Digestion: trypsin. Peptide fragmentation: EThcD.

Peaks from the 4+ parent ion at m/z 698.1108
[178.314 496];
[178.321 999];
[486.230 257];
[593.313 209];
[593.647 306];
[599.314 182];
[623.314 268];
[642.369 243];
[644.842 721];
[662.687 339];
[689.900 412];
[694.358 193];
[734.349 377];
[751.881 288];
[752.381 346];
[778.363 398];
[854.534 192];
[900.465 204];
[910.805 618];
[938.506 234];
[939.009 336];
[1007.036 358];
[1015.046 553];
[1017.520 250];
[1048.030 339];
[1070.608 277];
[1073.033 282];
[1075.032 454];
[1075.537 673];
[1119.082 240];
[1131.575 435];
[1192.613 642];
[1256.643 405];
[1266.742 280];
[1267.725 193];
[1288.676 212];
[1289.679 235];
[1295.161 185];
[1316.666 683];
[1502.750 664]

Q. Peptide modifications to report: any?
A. No modification to report.

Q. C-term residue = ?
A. Arginine, R.

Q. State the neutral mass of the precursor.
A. Taking the proton mass 1.00728 off the m/z and then multiplying by 4 gives 2788.414 Da.

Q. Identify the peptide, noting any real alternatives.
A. NFQFSHHLVLFDLPSHPDLLEQR 99%

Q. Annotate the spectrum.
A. y15+++ 593.647, z5 642.369, z11++ 644.842, c12++ 751.881, c12++ M+1 752.381, c6 778.363, c15++ 900.465, z16++ 938.506, z16++ M+1 939.009, z17++ 1007.036, y17++ 1015.046, c17++ 1017.520, c18++ 1075.032, c18++ M+1 1075.537, z19++ 1119.082, c19++ 1131.575, z20++ 1192.613, z21++ 1256.643, z11 1288.676, z11+H 1289.679, c22++ 1316.666, c12 1502.750

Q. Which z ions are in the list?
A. z5, z11, z16, z17, z19, z20 and z21.

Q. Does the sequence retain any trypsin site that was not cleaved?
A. No missed cleavages.

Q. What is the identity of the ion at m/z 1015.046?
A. Peak at m/z 1015.046, assigned y17++: the last 17 residues (HLVLFDLPSHPDLLEQR), charge 2+.